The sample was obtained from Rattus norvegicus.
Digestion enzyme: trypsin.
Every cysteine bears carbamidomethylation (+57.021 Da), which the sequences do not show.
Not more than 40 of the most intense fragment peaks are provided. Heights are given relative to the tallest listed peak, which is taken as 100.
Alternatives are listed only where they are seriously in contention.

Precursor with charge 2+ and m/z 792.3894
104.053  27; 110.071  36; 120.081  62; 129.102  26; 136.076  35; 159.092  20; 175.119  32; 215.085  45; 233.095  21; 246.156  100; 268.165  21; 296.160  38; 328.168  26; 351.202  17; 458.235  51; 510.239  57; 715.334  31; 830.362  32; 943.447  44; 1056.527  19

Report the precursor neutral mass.
1582.764 Da, which is the difference m/z − 1.00728 multiplied by 2.

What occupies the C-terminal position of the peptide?
The residue is arginine (R).

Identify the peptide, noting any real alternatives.
[Gln->pyro-Glu]-QAIMTILDQEPDAR (near certain, 99%)

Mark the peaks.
{"Imm-M": 104.053, "y1": 175.119, "int MT-H2O": 215.085, "int MT": 233.095, "y2": 246.156, "a3": 268.165, "b3": 296.160, "y4": 458.235, "b5-H2O": 510.239, "y6": 715.334, "y7": 830.362, "y8": 943.447, "y9": 1056.527}

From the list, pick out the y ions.
y1, y2, y4, y6, y7, y8 and y9.